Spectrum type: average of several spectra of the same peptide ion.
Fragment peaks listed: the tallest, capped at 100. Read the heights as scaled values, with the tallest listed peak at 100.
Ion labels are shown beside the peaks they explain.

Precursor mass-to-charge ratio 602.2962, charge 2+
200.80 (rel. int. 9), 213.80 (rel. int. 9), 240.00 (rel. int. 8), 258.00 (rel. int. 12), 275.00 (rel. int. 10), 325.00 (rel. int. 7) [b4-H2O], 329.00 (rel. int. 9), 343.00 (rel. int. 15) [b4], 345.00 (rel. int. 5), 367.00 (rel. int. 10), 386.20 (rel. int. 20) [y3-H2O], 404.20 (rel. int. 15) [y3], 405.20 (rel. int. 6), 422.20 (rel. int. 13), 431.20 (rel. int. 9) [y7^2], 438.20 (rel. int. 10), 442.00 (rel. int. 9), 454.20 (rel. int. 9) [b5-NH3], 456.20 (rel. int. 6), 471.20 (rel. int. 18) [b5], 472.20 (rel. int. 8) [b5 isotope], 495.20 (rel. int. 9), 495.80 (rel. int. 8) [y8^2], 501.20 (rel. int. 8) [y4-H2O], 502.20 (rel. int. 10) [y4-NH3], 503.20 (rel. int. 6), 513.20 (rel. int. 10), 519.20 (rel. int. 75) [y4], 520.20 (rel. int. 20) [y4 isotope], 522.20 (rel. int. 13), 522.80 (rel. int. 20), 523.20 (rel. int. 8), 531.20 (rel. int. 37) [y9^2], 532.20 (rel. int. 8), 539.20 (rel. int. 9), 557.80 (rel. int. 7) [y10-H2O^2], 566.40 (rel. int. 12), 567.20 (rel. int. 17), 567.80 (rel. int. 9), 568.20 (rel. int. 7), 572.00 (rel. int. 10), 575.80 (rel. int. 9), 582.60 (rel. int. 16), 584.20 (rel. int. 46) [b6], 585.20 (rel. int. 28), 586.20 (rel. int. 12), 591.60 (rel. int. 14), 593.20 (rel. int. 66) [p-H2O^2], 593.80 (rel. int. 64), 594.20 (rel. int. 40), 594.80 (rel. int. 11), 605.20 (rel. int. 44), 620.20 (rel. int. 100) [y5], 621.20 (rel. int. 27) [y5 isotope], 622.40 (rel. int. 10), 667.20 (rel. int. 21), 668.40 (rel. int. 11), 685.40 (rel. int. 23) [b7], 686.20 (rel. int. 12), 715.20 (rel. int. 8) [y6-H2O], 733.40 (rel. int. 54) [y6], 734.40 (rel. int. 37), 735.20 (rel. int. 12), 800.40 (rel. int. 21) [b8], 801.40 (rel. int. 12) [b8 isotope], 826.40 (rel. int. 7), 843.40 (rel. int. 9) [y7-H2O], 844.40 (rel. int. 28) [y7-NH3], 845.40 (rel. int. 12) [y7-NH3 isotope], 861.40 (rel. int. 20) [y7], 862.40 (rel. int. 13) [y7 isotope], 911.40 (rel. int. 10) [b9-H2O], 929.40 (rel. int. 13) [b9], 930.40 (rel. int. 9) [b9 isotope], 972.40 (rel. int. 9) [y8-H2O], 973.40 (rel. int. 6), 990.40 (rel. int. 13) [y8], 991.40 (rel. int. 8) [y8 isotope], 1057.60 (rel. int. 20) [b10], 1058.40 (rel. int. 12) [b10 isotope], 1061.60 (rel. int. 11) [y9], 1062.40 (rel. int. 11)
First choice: AAAEQLTDEQK
Confidence in the match: 99%
Alternative assignments: none close
Modified residues: none | Chemical formula: C49H82N14O21 | Calculated mass: 1202.5779 Da | Share of listed intensity explained: 57% | Cleavages seen: 9 of 10 | Order not shown by the fragments: none

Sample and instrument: Taxonomy: Danio rerio. Fragmentation method: CID. Fragments were measured at unit resolution, so match them within 0.5 m/z.